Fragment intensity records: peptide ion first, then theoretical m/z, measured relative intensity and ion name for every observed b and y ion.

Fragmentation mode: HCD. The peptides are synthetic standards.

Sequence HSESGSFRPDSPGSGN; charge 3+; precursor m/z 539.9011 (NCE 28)
133.061	72	y1
190.082	34	y2
225.098	16	b2
277.114	11	y3
334.136	2	y4
354.141	4	b3
431.188	18	y5
441.173	2	b4
444.702	14	b8 2+
518.221	3	y6
550.741	25	b10 2+
594.257	86	b11 2+
642.784	3	b12 2+
671.295	72	b13 2+
697.303	2	y14 2+
714.811	86	b14 2+
730.300	3	y8
743.321	100	b15 2+
888.396	2	b8
1100.476	2	b10

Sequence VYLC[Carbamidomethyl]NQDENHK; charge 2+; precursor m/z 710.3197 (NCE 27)
147.113	7	y1
263.139	83	b2
284.172	9	y2
376.223	15	b3
398.215	9	y3
522.712	30	y8 2+
527.257	11	y4
536.254	4	b4
579.254	100	y9 2+
642.284	13	y5
660.786	52	y10 2+
770.343	9	y6
884.386	39	y7
893.382	2	b7
1044.416	63	y8
1157.500	52	y9
1273.527	2	b10

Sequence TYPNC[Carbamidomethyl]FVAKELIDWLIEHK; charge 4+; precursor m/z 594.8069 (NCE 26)
265.118	12	b2
284.172	1	y2
413.235	3	y6 2+
526.298	4	y4
527.290	1	y8 2+
639.382	3	y5
672.352	1	y16 3+
704.703	100	y17 3+
825.462	3	y6
870.988	1	y14 2+
940.489	3	y7
951.003	3	y15 2+
1008.025	1	y16 2+

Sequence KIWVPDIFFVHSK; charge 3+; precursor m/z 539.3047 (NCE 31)
147.113	8	y1
234.145	19	y2
235.640	3	y4 2+
242.186	4	b2
309.174	9	y5 2+
312.697	3	b5 2+
371.204	56	y3
382.708	28	y6 2+
428.266	10	b3
439.250	5	y7 2+
470.272	47	y4
527.334	67	b4
545.290	34	y9 2+
594.824	4	y10 2+
617.341	100	y5
739.414	98	b6
764.409	88	y6
852.498	45	b7
877.493	16	y7
992.520	12	y8
999.566	8	b8
1089.573	40	y9

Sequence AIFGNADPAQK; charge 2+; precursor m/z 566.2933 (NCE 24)
147.113	6	y1
185.128	38	b2
275.171	3	y2
332.197	9	b3
372.188	4	y7 2+
389.218	4	b4
443.261	41	y4
474.233	100	y9 2+
503.261	3	b5
530.775	5	y10 2+
558.288	21	y5
574.298	3	b6
629.325	17	y6
689.325	5	b7
743.368	21	y7
800.390	54	y8
947.458	75	y9
985.474	2	b10

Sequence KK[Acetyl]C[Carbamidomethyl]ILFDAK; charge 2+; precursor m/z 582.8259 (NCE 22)
147.113	14	y1
218.150	99	y2
299.208	12	b2
333.177	7	y3
459.238	2	b3
474.255	6	b7 2+
480.245	10	y4
518.778	20	y8 2+
572.323	6	b4
593.329	3	y5
685.407	10	b5
706.413	6	y6
832.475	9	b6
866.444	25	y7
947.502	100	b7
1018.539	19	b8
1036.550	50	y8

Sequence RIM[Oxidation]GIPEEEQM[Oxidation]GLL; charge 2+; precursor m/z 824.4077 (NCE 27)
132.102	1	y1
245.186	2	y2
270.192	1	b2
417.228	4	b3
449.243	4	y4
471.739	2	b8 2+
474.249	1	b4
536.261	3	b9 2+
577.301	3	y5
587.333	100	b5
600.290	6	b10 2+
673.808	27	b11 2+
702.318	28	b12 2+
758.860	14	b13 2+
813.429	10	b7
942.471	10	b8
1061.482	24	y9
1071.514	16	b9
1199.573	18	b10
1346.608	5	b11
1403.629	8	b12

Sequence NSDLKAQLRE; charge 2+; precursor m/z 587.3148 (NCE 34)
202.082	44	b2
304.162	6	y2
317.109	40	b3
417.246	7	y3
429.264	16	y7 2+
430.193	7	b4
486.777	18	y8 2+
513.788	8	b9 2+
530.293	26	y9 2+
545.304	26	y4
616.341	100	y5
744.436	64	y6
857.520	29	y7
972.547	25	y8

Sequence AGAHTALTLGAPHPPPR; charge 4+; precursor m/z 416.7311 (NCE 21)
233.642	8	y4 2+
255.127	1	b6 2+
302.172	2	y5 2+
311.669	2	b7 2+
314.515	10	y9 3+
348.198	9	y10 3+
350.698	17	y6 2+
362.193	7	b8 2+
369.224	3	y3
386.217	4	y7 2+
414.727	100	y8 2+
418.735	1	b9 2+
438.210	2	b5
466.277	25	y4
471.269	48	y9 2+
509.247	8	b6
512.620	2	y15 3+
521.793	30	y10 2+
531.627	9	y16 3+
578.335	3	y11 2+
599.820	1	b13 2+
603.336	2	y5
622.331	17	b7
664.378	1	y13 2+
700.389	3	y6
723.378	16	b8
828.448	1	y8

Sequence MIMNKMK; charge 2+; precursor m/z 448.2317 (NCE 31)
147.113	9	y1
245.132	23	b2
278.153	7	y2
326.169	2	y5 2+
382.712	7	y6 2+
406.248	10	y3
520.291	16	y4
618.310	7	b5
651.332	100	y5
749.351	3	b6
764.416	29	y6

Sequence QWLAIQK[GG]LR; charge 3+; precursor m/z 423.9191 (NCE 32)
175.119	32	y1
265.674	2	y3 2+
288.203	56	y2
315.145	19	b2
329.703	3	y4 2+
386.245	5	y5 2+
428.229	26	b3
499.266	25	b4
530.341	100	y3
612.350	5	b5
658.399	100	y4
771.484	17	y5
842.521	13	y6